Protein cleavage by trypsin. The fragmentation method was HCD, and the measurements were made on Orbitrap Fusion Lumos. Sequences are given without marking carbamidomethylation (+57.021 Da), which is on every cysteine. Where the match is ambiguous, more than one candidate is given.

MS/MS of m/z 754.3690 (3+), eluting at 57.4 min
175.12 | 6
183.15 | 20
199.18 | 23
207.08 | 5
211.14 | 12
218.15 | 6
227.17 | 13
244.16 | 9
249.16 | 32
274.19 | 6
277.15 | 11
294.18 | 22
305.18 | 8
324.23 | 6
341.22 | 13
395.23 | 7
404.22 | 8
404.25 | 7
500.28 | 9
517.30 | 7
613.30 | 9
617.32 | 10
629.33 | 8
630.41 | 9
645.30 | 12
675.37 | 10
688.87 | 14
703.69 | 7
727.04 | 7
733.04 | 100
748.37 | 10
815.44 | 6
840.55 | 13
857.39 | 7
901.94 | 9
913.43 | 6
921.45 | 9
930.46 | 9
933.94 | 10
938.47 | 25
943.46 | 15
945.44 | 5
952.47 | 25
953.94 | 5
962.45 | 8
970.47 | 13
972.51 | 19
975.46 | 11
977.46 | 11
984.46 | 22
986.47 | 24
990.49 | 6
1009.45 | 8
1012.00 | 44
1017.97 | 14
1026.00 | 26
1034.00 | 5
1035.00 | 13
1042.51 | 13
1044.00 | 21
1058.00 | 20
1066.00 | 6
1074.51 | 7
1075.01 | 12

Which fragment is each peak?
| m/z | ion |
|---|---|
| 294.18 | y2 +FK |
| 395.23 | y3 +T |
| 613.30 | y5 +MS |
| 857.39 | y7 +PM[Oxidation] |
| 645.30 | y10++ +ERF |
| 1017.97 | y16++ |
| 1074.51 | y17++ +L |
| 227.17 | b2 +IL |
| 972.51 | b8 |
| 629.33 | b10++ +ER |
| 933.94 | b15++ |
| 984.46 | b16++ +T |
| 1058.00 | b17++ +F |
| 277.15 | y2-NH3 |
| 1009.45 | y16-NH3++ |
| 1042.51 | y17-CH4SO++ |
| 1066.00 | y17-NH3++ |
| 975.46 | b16-H2O++ |
| 199.18 | a2 |
| 733.04 | precursor-CH4SO+++ |
| 748.37 | precursor-H2O+++ |
| 1075.01 | y17++ isotope |

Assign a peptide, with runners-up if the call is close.
ILESFRPEERFPM[Oxidation]MSTFK
Confidence in the match: 85%
Not ruled out: ILESFRPEERFPMM[Oxidation]STFK (15%)
The fragments leave the site open.

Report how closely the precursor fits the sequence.
We calculate m/z 754.3746, so the error is -7.5 ppm.